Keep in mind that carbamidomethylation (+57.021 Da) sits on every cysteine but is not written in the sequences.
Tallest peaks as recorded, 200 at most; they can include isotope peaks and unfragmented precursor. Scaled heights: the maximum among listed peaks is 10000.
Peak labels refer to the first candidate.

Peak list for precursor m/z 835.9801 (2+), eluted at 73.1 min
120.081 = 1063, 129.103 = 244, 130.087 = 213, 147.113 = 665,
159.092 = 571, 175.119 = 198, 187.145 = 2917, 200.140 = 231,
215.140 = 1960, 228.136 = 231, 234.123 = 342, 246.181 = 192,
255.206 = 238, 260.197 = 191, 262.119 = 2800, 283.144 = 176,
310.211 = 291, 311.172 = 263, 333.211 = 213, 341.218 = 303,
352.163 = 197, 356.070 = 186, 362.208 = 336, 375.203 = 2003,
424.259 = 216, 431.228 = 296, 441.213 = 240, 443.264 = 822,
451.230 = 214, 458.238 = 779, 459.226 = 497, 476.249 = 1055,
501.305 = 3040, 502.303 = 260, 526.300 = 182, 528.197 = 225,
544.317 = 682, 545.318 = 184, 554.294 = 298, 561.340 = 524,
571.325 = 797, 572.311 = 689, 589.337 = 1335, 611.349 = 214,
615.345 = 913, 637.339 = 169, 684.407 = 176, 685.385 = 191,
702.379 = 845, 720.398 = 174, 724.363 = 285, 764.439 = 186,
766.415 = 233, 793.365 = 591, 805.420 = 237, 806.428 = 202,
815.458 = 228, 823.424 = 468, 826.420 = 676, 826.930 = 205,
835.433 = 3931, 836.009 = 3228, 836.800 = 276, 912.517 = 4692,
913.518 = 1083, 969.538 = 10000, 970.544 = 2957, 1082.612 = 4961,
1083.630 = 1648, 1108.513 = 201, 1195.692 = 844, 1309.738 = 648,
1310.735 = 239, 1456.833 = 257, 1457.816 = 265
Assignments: y1 147.113, y2 246.181, y3 333.211, y5 501.305, y6 615.345, y7 702.379, y8 815.458, y9 912.517, y10 969.538, y11 1082.612, y12 1195.692, y13 1309.738, y14 1456.833, b2 215.140, b3 362.208, b4 476.249, b5 589.337, y1-H2O 129.103, y1-NH3 130.087, y14-NH3 2+ 720.398, b4-H2O 458.238, b4-NH3 459.226, b5-H2O 571.325, b5-NH3 572.311, b6-H2O 684.407, b6-NH3 685.385, a2 187.145, a5 561.340, internal-NL-CO 200.140, internal-NL 228.136, internal-FN-CO 234.123, internal-FN 262.119, internal-NLL 341.218, internal-IFN 375.203, immonium F 120.081, y9 13C 913.518, y10 13C 970.544, y13 13C 1310.735
Peptide call: TIFNLLGPLSNPASVK
Assignment confidence: 99%
Modifications: none | Elemental formula: C77H127N19O22 | Explained intensity: 73% | Backbone bonds with an ion: 13 of 15 | Taxon: Brucella abortus

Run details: The sample comes from Brucella abortus. Recorded for this sample: strain: 104-M; material: cells. The digestion used trypsin. Instrument of acquisition: Q Exactive.